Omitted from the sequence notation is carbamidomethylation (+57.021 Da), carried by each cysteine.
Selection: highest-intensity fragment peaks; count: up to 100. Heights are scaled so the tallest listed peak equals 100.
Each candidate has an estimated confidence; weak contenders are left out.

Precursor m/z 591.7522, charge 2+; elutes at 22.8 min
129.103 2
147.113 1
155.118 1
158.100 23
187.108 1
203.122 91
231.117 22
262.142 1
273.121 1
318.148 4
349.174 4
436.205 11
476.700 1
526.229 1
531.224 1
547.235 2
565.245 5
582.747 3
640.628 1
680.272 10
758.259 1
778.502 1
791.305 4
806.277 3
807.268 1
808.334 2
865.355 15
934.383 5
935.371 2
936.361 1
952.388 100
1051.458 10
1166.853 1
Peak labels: y1-H2O at 129.103; y1 at 147.113; int VS at 187.108; a2 at 203.122; b2 at 231.117; y2 at 262.142; int SGQ at 273.121; b3 at 318.148; y3 at 349.174; y4 at 436.205; y9²⁺ at 476.700; y10²⁺ at 526.229; y5-H2O at 547.235; y5 at 565.245; p-H2O²⁺ at 582.747; y6 at 680.272; y7-NH3 at 791.305; y7 at 808.334; y8 at 865.355; y9-H2O at 934.383; y9-NH3 at 935.371; y9 at 952.388; y10 at 1051.458
Top hit: MVSGQDESSDK - 0.99
Modified residues: none; Monoisotopic mass: 1181.4870 Da; Mass error: +2.4 ppm; Intensity explained: 89%; Bonds covered: 10 of 10; Protein: Protein DDI1 homolog 1 (DDI1, Q8WTU0); Position in protein: 372-382; Organism: Homo sapiens; Neutral mass: 1181.490 Da; Residues whose order the peaks leave open: none

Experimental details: Derived from Homo sapiens. The proteins underwent trypsin digestion. MS2 fragmentation method: HCD.